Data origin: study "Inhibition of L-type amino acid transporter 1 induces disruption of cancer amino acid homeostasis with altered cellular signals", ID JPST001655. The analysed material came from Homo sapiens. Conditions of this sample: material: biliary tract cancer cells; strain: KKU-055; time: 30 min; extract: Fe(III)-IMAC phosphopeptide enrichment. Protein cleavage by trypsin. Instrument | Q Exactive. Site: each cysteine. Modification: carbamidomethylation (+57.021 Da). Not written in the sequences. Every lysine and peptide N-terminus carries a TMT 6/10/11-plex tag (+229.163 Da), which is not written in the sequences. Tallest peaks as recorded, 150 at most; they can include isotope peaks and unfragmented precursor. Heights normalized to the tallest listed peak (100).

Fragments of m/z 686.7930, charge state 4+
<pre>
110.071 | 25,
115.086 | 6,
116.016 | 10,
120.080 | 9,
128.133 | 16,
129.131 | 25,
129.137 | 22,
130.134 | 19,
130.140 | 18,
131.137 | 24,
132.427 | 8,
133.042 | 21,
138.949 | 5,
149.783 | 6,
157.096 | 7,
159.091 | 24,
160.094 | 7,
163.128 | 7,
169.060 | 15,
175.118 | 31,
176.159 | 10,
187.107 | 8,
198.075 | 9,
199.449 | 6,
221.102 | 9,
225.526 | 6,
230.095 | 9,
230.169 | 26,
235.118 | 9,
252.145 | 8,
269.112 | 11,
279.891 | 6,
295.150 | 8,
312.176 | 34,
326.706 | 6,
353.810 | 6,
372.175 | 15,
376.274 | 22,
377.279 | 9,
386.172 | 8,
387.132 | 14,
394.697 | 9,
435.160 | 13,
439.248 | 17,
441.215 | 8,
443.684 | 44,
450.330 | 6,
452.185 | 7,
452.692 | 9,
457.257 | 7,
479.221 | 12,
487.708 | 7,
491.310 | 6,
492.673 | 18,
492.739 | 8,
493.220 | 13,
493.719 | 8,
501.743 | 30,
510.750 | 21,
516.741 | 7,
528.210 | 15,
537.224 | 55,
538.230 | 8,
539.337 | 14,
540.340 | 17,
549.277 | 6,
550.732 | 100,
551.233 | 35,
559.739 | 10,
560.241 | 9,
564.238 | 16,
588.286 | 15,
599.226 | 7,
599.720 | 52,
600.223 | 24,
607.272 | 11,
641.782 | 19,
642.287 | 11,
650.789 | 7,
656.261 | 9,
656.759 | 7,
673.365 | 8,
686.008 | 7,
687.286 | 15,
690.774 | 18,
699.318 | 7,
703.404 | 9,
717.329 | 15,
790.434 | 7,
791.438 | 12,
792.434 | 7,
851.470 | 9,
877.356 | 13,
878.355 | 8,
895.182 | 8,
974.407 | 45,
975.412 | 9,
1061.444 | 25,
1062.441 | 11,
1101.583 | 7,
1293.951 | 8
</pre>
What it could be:
#1 S(+79.97)AS(+79.97)PHDVDLCLVSPCEFEHR - 99%
Modified residues: phosphorylation on S1 and phosphorylation on S3 | Molecular formula: C107[13C]4H173N30[15N]O42P2S2 | Calculated mass: 2743.1376 Da | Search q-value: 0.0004 | Precursor neutral mass: 2743.143 Da | Residues the ladder does not order: S1-H5, V7-D8, C10-V12
Explained peaks: Imm-H 110.071; Imm-F 120.080; reporter 128.133; reporter 129.131; reporter 129.137; reporter 130.134; reporter 130.140; reporter 131.137; Imm-C(cam) 133.042; y1 175.118; int(VS) 187.107; tag ion 230.169; int(PH) 235.118; y2-NH3 295.150; y2 312.176; b5-H3PO4^2+ 386.172; int(PCE) 387.132; b5^2+ 435.160; y3 441.215; b6-H3PO4^2+ 443.684; y7^2+ 487.708; b6^2+ 492.673; b7-H3PO4^2+ 493.220; b7-H3PO4^2+ M+1 493.719; b3-H3PO4 537.224; b3-H3PO4 M+1 538.230; b8-H3PO4^2+ 550.732; b8-H3PO4^2+ M+1 551.233; int(PHDVD) 564.238; y4 588.286; b8^2+ 599.720; b8^2+ M+1 600.223; b9-H3PO4^2+ 607.272; b9^2+ 656.261; b9^2+ M+1 656.759; y5-H2O 699.318; y5 717.329; y6 877.356; y6 M+1 878.355; y7 974.407; y7 M+1 975.412; y8 1061.444; y8 M+1 1062.441